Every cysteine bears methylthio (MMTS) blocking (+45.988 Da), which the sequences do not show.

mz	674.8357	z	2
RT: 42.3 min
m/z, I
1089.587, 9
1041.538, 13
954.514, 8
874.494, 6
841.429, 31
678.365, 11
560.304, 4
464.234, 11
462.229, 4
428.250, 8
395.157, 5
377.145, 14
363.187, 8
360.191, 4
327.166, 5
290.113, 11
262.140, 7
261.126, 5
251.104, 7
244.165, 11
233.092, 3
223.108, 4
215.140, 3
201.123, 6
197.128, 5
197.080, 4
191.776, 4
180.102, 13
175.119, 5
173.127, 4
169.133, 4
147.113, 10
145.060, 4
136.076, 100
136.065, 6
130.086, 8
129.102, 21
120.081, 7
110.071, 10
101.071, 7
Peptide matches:
1. GSYSIYTLTTDK (near certain, 99%)
Modified residues: none
Precursor mass error: +0.8 ppm
Cleavages seen: 9 of 11
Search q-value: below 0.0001
Source protein: Spermine oxidase-like isoform X1 (LOC103519269, A0A1S4EN64)
Position in protein: 435-446
Taxon: Diaphorina citri
Neutral mass: 1347.657 Da
Stretches of unproven order: G1-S2, T7-L8
Fragment annotation:
129.102 → y1-H2O
130.086 → y1-NH3
136.076 → Imm-Y
145.060 → b2
147.113 → y1
173.127 → internal-SI-CO
197.128 → internal-TL-H2O
201.123 → internal-SI
215.140 → internal-TL
223.108 → internal-SY-CO
233.092 → internal-SY-H2O
251.104 → internal-SY
262.140 → y2
290.113 → b3-H2O
363.187 → y3
377.145 → b4-H2O
395.157 → b4
464.234 → y4
678.365 → y6
841.429 → y7
954.514 → y8
1041.538 → y9

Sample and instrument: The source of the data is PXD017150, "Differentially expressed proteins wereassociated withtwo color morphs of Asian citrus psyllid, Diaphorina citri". Biological source: Diaphorina citri. Enzymatic digestion was performed using trypsin. Instrument: Q Exactive.